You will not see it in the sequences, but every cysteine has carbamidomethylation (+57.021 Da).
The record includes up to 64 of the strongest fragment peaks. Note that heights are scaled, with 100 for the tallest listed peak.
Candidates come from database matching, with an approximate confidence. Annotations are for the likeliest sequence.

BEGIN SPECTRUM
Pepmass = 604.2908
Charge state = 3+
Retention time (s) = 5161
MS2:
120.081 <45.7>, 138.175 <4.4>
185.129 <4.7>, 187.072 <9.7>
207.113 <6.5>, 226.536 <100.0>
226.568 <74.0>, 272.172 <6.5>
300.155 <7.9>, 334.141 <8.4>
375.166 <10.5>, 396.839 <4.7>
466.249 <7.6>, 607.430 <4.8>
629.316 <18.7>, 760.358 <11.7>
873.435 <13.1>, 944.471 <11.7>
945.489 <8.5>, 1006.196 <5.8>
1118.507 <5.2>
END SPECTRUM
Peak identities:
y2 +PR: 272.172
y4 +GH: 466.249
y5 +Y: 629.316
y6 +M: 760.358
y7 +L: 873.435
y8 +A: 944.471
b2 +EG: 187.072
int GEL: 300.155
int FGE: 334.141
imm(F): 120.081
Candidates:
1) EGSFFGELALMYGHPR - 0.90
Mods: none
Molecular formula: C83H119N21O23S
Theoretical neutral mass: 1809.8508 Da
Precursor error: -0.1 ppm
Backbone bonds with an ion: 7 of 15
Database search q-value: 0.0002
Neutral mass: 1809.851 Da

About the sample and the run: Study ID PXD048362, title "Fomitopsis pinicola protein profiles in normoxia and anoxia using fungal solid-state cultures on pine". Taxon: Fomitopsis pinicola. Proteolysis was carried out with trypsin. The mass spectrometer was Orbitrap Exploris 480.